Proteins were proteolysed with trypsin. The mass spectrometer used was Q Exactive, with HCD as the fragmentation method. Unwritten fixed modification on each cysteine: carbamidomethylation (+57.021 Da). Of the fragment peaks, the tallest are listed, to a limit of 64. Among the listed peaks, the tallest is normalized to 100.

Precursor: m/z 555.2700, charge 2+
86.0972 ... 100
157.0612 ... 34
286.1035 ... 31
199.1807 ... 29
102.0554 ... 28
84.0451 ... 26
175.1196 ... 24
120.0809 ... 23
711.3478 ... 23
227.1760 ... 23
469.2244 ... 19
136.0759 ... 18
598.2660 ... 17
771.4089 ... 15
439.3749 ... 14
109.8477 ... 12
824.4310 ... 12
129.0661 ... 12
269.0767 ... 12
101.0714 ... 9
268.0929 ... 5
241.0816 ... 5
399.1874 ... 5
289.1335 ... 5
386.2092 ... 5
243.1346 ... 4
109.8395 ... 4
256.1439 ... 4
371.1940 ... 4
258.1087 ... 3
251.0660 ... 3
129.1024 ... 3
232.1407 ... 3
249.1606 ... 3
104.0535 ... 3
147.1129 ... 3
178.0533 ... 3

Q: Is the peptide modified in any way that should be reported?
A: Yes, the peptide bears formylation on the N-terminus.

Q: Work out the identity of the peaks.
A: 175.1196 y1 +R, 469.2244 y3 +YM, 598.2660 y4 +E, 711.3478 y5 +L, 824.4310 y6 +L, 157.0612 b1 +[Formyl]-Q, 286.1035 b2 +E, 399.1874 b3 +L, 289.1335 y2-NH3, 268.0929 b2-H2O, 269.0767 b2-NH3, 129.0661 a1, 258.1087 a2, 371.1940 a3, 199.1807 int. LL-CO, 227.1760 int. LL, 243.1346 int. EL, 84.0451 immonium E-H2O, 86.0972 immonium L/I, 101.0714 immonium Q, 102.0554 immonium E, 104.0535 immonium M, 136.0759 immonium Y

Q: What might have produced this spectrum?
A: [Formyl]-QELLEYMR [fairly confident]

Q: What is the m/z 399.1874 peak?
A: The ion b3 gives the peak at m/z 399.1874; it corresponds to the first 3 residues (QEL), charge 1+.

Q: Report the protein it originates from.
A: Calcium-binding and coiled-coil domain-containing protein 1 (CALCOCO1, Q9P1Z2), residues 494 to 501.

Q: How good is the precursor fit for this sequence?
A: The expected m/z is 555.2684, making the error +2.8 ppm.